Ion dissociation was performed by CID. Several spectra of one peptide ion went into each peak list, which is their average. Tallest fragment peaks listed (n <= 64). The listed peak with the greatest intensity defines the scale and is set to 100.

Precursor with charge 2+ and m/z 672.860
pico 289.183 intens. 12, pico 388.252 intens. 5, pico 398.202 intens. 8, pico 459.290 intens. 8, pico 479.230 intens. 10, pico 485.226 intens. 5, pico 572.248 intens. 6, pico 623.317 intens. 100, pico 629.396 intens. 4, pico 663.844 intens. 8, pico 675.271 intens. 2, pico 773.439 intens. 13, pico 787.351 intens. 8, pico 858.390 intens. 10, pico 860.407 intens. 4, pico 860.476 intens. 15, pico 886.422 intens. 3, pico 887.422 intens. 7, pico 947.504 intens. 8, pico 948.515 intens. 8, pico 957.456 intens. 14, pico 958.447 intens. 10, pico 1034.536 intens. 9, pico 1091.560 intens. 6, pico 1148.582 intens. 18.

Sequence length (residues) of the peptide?
Residues: 16.

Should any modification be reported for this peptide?
None.

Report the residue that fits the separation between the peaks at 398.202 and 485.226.
The difference is 87.024, which corresponds to serine (S), residue mass 87.032.

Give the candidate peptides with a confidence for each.
VPGGSSSGSAVAVAAK
Estimated probability: 99%

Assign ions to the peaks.
289.183: y3
388.252: y4
398.202: b5
459.290: y5
485.226: b6
572.248: b7
623.317: y15 2+
629.396: y7
663.844: parent-H2O 2+
773.439: y9
787.351: b10
860.476: y10
886.422: b11
947.504: y11
948.515: y11 iso1
957.456: b12
958.447: b12 iso1
1034.536: y12
1091.560: y13
1148.582: y14